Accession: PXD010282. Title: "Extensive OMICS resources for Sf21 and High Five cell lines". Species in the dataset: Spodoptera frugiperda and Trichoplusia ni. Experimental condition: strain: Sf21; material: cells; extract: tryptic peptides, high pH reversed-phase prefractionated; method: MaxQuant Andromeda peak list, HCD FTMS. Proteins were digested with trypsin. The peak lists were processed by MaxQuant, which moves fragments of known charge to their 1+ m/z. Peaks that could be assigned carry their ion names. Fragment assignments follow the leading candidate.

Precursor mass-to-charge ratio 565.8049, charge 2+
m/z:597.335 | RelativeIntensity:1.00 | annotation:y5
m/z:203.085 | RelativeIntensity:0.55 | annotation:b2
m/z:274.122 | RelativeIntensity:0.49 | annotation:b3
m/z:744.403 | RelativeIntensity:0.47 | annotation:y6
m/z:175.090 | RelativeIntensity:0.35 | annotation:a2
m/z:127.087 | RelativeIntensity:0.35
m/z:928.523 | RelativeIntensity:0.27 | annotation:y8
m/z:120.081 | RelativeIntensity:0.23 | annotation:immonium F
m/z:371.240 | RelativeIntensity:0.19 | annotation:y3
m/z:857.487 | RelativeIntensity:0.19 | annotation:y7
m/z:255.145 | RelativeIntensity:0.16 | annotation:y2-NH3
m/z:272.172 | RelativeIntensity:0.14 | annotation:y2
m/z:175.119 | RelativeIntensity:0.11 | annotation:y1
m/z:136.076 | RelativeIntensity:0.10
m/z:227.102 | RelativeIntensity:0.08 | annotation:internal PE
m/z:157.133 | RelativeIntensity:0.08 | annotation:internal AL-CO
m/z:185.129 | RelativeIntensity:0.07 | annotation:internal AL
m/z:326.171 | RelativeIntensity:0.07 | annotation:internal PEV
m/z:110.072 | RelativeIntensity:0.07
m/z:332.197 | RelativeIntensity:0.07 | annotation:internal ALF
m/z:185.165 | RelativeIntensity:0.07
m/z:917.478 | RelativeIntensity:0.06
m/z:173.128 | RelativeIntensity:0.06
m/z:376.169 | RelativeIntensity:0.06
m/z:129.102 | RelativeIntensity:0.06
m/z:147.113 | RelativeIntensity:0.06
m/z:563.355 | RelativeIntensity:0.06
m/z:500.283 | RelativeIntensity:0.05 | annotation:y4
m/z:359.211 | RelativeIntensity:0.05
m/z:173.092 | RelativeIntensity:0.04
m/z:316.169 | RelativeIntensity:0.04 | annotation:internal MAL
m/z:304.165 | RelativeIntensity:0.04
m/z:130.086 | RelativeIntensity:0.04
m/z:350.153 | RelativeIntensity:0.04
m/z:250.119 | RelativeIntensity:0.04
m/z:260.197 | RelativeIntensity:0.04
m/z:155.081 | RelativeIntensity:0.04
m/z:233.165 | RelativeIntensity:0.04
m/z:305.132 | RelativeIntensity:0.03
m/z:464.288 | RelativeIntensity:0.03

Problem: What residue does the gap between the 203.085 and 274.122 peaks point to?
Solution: A residue mass of 71.037, that of alanine (A), matches the observed gap of 71.037.

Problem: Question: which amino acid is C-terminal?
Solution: Arginine, symbol R.

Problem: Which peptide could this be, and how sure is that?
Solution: AMALFPEVPR - 99%